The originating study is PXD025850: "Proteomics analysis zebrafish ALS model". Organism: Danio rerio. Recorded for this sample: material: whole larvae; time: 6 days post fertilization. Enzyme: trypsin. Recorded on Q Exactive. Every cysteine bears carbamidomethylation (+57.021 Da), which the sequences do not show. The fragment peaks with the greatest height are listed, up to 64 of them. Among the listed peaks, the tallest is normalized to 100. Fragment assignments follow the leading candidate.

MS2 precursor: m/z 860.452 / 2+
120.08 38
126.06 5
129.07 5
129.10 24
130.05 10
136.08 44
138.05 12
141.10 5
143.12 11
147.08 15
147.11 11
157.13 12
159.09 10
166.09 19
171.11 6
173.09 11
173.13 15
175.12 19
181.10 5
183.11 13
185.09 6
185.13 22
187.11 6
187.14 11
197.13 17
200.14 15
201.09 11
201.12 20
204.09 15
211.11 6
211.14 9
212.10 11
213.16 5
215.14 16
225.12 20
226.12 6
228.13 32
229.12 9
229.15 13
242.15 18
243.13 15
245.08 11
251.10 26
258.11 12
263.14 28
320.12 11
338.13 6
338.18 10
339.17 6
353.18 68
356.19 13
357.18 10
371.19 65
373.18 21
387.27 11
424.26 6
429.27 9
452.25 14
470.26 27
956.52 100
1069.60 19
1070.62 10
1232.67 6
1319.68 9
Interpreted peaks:
175.12	y1
387.27	y3
956.52	y8
1069.60	y9
1232.67	y10
1319.68	y11
185.13	b2
157.13	a2
320.12	internal-SSY-H2O
338.13	internal-SSY
136.08	immonium Y
Rank 1: IAESSYLPTQQDVLR (high, 99%)
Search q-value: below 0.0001